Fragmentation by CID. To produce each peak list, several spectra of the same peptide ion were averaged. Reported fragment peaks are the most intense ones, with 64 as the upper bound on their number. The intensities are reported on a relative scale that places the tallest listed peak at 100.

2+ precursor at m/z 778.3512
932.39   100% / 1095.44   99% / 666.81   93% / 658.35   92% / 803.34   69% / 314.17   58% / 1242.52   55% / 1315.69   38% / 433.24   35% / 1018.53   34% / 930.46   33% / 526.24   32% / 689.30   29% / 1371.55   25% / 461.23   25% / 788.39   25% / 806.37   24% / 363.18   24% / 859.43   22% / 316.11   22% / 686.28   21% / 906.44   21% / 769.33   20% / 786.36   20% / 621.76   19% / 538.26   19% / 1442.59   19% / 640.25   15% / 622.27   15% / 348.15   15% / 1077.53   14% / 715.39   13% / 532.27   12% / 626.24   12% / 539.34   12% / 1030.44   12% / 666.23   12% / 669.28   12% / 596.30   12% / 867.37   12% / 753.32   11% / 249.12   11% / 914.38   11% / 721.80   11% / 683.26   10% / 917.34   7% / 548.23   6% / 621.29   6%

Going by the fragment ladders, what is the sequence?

The neutral mass of the precursor (m/z 778.3512, 2+) is 1554.688 Da.

Series: y; read from: C-terminus; start: water plus a proton (19.018):
y? 363.18: +344.16 = a gap of unknown composition
y? 526.24: +163.06 = Y
y? 689.30: +163.06 = Y
y? 803.34: +114.04 = N
y? 932.39: +129.05 = E
y? 1095.44: +163.05 = Y
y? 1242.52: +147.08 = F
y? 1371.55: +129.03 = E
y? 1442.59: +71.04 = A
Subtract the last y ion from the whole peptide (MH+): 113.11 = L/I

b ladder, starting at 1.007 for a proton, read from the N-terminus:
b? 314.17: +313.16 = a gap of unknown composition
b? 461.23: +147.06 = F
b? 753.32: +292.09 = perhaps E + Y (order unknown)
b? 867.37: +114.05 = N
b? 1030.44: +163.07 = Y

Result: LAEFYENYY<344.16>, incomplete where a mass is shown. Any L could be I.

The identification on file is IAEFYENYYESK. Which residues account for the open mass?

344.16: ESK, 344.170 by calculation
Peptide mass: 1554.688 Da (calculated).

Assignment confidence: almost certain
Peak identities:
| m/z | ion |
|---|---|
| 363.18 | y3 |
| 526.24 | y4 |
| 689.30 | y5 |
| 803.34 | y6 |
| 932.39 | y7 |
| 1095.44 | y8 |
| 548.23 | y8++ |
| 1242.52 | y9 |
| 621.76 | y9++ |
| 1371.55 | y10 |
| 686.28 | y10++ |
| 1442.59 | y11 |
| 721.80 | y11++ |
| 314.17 | b3 |
| 461.23 | b4 |
| 753.32 | b6 |
| 867.37 | b7 |
| 1030.44 | b8 |
| 914.38 | y7-H2O |
| 433.24 | a4 |
| 769.33 | precursor-H2O++ |
| 348.15 | internal-AEF |
| 622.27 | y9++ 13C |